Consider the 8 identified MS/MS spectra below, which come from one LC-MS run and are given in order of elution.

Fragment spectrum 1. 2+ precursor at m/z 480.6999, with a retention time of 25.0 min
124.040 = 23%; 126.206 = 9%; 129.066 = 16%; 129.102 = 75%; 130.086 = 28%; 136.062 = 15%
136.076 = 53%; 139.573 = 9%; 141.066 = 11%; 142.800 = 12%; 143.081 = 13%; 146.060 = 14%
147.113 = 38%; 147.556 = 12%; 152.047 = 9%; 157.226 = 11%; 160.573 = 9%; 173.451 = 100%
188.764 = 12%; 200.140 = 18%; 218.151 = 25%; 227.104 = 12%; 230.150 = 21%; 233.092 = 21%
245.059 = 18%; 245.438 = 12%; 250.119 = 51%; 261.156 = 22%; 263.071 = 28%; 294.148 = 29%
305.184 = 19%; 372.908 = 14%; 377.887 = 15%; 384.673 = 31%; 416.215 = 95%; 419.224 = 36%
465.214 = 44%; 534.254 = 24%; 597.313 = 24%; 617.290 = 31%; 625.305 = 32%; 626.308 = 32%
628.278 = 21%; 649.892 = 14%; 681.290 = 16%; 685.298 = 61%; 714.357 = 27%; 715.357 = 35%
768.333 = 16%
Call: AGM[Oxidation]GYC[Carbamidomethyl]GTK
Match confidence: firm, 99%
Monoisotopic mass: 959.3841 Da; Precursor error: +1.2 ppm
Marked peaks: 129.066: b2 | 129.102: y1-H2O | 130.086: y1-NH3 | 136.076: Y immonium | 147.113: y1 | 230.150: y2-H2O | 305.184: y3 | 465.214: y4 | 628.278: y5 | 685.298: y6 | 768.333: y7-CH4SO

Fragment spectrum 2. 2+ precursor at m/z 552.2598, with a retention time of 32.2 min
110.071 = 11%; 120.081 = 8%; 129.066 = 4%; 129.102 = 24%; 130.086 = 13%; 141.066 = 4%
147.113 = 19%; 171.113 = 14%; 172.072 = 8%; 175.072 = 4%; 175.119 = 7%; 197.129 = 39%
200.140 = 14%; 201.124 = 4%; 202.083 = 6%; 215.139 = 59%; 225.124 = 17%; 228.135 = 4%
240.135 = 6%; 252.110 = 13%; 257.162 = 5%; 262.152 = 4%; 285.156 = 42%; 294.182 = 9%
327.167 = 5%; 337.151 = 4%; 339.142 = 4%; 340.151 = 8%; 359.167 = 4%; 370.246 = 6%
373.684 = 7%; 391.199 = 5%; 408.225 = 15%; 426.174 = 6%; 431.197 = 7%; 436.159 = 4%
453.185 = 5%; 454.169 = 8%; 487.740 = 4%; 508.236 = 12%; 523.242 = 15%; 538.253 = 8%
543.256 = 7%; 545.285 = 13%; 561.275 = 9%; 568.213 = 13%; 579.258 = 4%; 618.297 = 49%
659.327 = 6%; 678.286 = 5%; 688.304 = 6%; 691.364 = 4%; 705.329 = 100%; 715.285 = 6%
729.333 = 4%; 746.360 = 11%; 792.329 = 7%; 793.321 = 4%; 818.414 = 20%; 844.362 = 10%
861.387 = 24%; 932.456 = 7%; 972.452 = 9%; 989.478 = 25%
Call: ELDSNHNFK
Match confidence: firm, 99%
Monoisotopic mass: 1102.5043 Da; Precursor error: +0.6 ppm
Marked peaks: 110.071: H immonium | 120.081: F immonium | 129.102: y1-H2O | 130.086: y1-NH3 | 147.113: y1 | 215.139: a2 | 225.124: b2-H2O | 294.182: y2 | 339.142: internal-SNH | 340.151: b3-H2O | 373.684: y6²⁺ | 391.199: y3-NH3 | 408.225: y3 | 431.197: y7²⁺ | 453.185: internal-SNHN | 454.169: internal-DSNH | 487.740: y8²⁺ | 543.256: parent-H2O²⁺ | 545.285: y4 | 659.327: y5 | 678.286: b6-H2O | 729.333: y6-NH3 | 746.360: y6 | 792.329: b7-H2O | 844.362: y7-NH3 | 861.387: y7
Likely co-fragmented peptide: IGNLSGGQNSR/2 at m/z 551.78, with 171.113: b2 | 175.119: y1 | 262.152: y2 | 285.156: b3 | 561.275: y5 | 618.297: y6 | 705.329: y7 | 818.414: y8 | 932.456: y9 | 989.478: y10

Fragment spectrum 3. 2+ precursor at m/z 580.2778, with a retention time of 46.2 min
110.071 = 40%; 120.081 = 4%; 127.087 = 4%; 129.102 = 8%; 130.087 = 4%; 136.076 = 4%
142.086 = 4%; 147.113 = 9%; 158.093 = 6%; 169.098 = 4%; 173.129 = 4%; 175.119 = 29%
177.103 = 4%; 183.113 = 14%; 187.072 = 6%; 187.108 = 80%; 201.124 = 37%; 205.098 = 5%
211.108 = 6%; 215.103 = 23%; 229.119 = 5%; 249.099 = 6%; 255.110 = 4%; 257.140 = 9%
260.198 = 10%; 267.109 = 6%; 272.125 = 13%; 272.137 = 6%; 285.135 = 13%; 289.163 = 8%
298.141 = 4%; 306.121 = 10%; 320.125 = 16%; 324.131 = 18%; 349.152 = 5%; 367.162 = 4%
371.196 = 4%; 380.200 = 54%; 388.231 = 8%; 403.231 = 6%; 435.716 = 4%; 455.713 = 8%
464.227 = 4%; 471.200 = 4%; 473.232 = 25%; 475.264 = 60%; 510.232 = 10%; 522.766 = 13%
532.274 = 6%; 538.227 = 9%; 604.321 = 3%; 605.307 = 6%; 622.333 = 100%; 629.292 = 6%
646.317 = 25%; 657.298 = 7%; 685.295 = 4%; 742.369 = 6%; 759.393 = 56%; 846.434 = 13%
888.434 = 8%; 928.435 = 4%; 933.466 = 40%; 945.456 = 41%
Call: DVGEHFSVNR
Match confidence: firm, 99%
Monoisotopic mass: 1158.5418 Da; Precursor error: -0.6 ppm
Marked peaks: 110.071: H immonium | 120.081: F immonium | 158.093: y1-NH3 | 175.119: y1 | 187.072: internal-GE | 187.108: a2 | 215.103: b2 | 249.099: internal-EH-H2O | 257.140: internal-HF-CO | 267.109: internal-EH | 272.125: b3 | 272.137: y2-NH3 | 285.135: internal-HF | 289.163: y2 | 306.121: internal-GEH-H2O | 324.131: internal-GEH | 371.196: y6-H2O²⁺ | 380.200: y6²⁺ | 388.231: y3 | 435.716: y7-H2O²⁺ | 464.227: y8-H2O²⁺ | 471.200: internal-GEHF | 473.232: y8²⁺ | 475.264: y4 | 510.232: a5 | 522.766: y9²⁺ | 538.227: b5 | 604.321: y5-H2O | 605.307: y5-NH3 | 622.333: y5 | 657.298: a6 | 685.295: b6 | 742.369: y6-NH3 | 759.393: y6 | 888.434: y7 | 928.435: y8-NH3 | 945.456: y8

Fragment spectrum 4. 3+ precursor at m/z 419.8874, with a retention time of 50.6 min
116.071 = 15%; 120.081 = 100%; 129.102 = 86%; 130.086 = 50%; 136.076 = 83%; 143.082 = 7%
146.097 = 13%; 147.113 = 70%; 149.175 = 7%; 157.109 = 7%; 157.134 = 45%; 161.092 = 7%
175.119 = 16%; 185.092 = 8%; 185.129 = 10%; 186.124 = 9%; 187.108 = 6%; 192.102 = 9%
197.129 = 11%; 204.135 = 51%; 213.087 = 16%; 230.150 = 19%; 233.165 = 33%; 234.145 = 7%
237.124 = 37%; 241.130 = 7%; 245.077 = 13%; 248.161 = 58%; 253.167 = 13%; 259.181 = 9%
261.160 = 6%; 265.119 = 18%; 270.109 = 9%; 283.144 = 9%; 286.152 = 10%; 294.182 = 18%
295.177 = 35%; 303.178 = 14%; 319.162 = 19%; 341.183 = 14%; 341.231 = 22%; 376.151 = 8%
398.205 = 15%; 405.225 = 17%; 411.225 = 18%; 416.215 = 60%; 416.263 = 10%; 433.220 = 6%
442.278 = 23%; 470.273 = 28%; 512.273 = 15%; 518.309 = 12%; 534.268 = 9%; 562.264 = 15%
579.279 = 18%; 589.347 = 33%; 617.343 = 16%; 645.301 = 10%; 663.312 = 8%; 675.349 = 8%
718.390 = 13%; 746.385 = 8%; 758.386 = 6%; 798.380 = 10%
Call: AIREFETYTK
Match confidence: firm, 99%
Monoisotopic mass: 1256.6401 Da; Precursor error: +0.2 ppm
Marked peaks: 116.071: y2-NH3²⁺ | 120.081: F immonium | 129.102: y1-H2O | 130.086: y1-NH3 | 136.076: Y immonium | 147.113: y1 | 157.134: a2 | 185.129: b2 | 230.150: y2-H2O | 237.124: internal-TY-CO | 248.161: y2 | 265.119: internal-TY | 286.152: internal-RE | 341.231: b3 | 411.225: y3 | 433.220: internal-REF | 442.278: a4 | 470.273: b4 | 512.273: y4 | 562.264: internal-REFE | 589.347: a5 | 617.343: b5 | 718.390: a6 | 746.385: b6

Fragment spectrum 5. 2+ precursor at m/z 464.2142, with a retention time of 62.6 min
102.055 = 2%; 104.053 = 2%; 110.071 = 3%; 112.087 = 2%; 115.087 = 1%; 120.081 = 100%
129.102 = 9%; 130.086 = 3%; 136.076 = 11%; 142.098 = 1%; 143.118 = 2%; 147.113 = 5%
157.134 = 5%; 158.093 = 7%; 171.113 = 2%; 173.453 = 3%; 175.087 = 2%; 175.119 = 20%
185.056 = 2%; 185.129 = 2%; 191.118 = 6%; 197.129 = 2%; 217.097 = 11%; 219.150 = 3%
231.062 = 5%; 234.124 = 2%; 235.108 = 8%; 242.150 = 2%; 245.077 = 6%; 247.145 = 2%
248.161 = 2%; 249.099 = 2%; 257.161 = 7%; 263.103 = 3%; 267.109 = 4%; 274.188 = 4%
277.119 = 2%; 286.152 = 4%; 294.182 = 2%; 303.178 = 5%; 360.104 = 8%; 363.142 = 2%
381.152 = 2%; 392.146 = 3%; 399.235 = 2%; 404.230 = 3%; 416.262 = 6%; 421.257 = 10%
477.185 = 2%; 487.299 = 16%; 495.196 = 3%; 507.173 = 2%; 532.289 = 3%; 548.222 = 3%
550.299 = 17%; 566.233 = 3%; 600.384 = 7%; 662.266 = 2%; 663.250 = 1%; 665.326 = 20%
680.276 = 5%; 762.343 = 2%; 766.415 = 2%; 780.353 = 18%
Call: FDDEFVR
Match confidence: firm, 99%
Monoisotopic mass: 926.4134 Da; Precursor error: +0.5 ppm
Marked peaks: 102.055: E immonium | 112.087: R-NH3 immonium | 120.081: F immonium | 158.093: y1-NH3 | 175.119: y1 | 219.150: internal-FV-CO | 231.062: internal-DD | 235.108: a2 | 245.077: internal-DE | 247.145: internal-FV | 257.161: y2-NH3 | 263.103: b2 | 274.188: y2 | 277.119: internal-EF | 360.104: internal-DDE | 392.146: internal-DEF | 404.230: y3-NH3 | 421.257: y3 | 507.173: b4 | 532.289: y4-H2O | 550.299: y4 | 665.326: y5 | 762.343: y6-H2O | 780.353: y6

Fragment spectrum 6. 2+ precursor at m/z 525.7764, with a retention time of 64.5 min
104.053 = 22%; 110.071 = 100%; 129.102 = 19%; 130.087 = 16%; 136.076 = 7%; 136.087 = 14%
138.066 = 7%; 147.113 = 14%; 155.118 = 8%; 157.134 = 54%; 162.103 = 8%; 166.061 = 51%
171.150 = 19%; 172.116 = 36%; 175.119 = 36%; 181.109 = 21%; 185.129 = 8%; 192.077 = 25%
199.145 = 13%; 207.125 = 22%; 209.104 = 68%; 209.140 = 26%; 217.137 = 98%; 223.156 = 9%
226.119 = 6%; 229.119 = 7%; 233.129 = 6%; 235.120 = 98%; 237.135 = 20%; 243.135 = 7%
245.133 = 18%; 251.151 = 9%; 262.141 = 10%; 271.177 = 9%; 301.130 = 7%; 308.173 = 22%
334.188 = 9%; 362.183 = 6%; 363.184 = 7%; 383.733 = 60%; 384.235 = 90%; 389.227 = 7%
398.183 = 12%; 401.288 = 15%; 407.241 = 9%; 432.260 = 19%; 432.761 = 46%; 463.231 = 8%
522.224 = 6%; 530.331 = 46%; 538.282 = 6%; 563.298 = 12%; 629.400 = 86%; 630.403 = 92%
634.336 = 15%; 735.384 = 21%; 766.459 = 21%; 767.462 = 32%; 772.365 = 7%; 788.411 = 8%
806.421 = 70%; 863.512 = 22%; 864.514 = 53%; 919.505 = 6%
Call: MIATASLGMR
Match confidence: firm, 99%
Monoisotopic mass: 1049.5362 Da; Precursor error: +2.0 ppm
Marked peaks: 104.053: M immonium | 175.119: y1 | 217.137: a2 | 245.133: b2 | 363.184: y3 | 563.298: y5 | 634.336: y6 | 735.384: y7 | 788.411: y8-H2O | 806.421: y8 | 919.505: y9
Likely co-fragmented peptide: AIPHVEIIR/2 at m/z 524.32, with 185.129: b2 | 401.288: y3 | 530.331: y4 | 629.400: y5 | 766.459: y6 | 863.512: y7

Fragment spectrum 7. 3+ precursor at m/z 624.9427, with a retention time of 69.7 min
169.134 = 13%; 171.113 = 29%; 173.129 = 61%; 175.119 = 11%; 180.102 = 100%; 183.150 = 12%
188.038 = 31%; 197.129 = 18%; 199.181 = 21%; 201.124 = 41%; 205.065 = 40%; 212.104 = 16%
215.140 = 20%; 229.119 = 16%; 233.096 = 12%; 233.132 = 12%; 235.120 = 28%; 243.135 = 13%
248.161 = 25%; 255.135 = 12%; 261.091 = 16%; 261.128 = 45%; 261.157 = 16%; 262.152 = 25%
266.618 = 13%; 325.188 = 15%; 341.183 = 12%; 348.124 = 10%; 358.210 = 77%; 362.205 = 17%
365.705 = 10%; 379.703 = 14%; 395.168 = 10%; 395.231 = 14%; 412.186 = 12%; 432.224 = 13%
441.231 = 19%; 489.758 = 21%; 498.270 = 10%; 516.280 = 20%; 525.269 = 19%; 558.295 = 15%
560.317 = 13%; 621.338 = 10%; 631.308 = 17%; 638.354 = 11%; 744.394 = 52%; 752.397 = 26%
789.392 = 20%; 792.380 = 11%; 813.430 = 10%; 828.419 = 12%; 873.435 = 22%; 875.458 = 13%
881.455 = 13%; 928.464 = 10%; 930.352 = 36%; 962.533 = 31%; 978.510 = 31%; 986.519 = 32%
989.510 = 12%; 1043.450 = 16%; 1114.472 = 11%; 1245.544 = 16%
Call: GM[Oxidation]MESLDDPHSVYFTK
Match confidence: good, 90%
Monoisotopic mass: 1871.8070 Da; Precursor error: -0.4 ppm
Marked peaks: 205.065: b2 | 248.161: y2 | 395.231: y3 | 432.224: y7-H2O²⁺ | 441.231: y7²⁺ | 489.758: y8²⁺ | 558.295: y4 | 744.394: y6 | 881.455: y7 | 978.510: y8
Likely co-fragmented peptide: IM[Oxidation]LELDGTPNK/2 at m/z 623.82, with 261.128: b2 | 261.157: y2 | 358.210: y3 | 516.280: y5 | 631.308: y6 | 873.435: y8 | 986.519: y9

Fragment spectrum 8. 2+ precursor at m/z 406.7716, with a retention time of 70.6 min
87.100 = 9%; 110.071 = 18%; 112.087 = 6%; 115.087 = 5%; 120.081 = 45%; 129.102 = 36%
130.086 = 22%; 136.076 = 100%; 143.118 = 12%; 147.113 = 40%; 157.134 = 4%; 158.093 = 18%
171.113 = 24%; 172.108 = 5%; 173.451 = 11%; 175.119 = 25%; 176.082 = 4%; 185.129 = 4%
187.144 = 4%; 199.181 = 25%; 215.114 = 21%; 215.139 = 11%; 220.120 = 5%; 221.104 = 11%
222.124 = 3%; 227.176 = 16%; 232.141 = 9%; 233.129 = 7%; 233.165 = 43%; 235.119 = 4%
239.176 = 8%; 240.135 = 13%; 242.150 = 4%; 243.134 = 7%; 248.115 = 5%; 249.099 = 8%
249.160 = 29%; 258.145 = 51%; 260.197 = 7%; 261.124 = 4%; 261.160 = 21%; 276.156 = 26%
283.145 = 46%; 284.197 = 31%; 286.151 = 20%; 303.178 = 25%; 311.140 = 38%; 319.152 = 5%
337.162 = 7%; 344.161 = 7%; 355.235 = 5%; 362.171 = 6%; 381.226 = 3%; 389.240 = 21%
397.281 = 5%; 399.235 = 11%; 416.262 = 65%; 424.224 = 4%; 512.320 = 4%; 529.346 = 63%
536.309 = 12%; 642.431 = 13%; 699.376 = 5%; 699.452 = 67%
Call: IGIILAGR
Match confidence: firm, 99%
Monoisotopic mass: 811.5280 Da; Precursor error: +0.8 ppm
Marked peaks: 112.087: R-NH3 immonium | 143.118: a2 | 158.093: y1-NH3 | 171.113: b2 | 175.119: y1 | 215.114: y2-NH3 | 232.141: y2 | 242.150: internal-LAG | 284.197: b3 | 286.151: y3-NH3 | 303.178: y3 | 355.235: internal-ILAG | 397.281: b4 | 399.235: y4-NH3 | 416.262: y4 | 512.320: y5-NH3 | 529.346: y5 | 642.431: y6 | 699.452: y7

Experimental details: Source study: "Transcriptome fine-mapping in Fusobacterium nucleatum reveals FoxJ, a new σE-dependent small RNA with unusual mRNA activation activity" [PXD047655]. The analysed material came from Fusobacterium nucleatum subsp. nucleatum ATCC 23726. Experimental condition: strain: ATCC 23726; material: cells; genome: NZ_CP028109.1. Digestion was done with trypsin. Spectra from Orbitrap Fusion, fragmentation method HCD.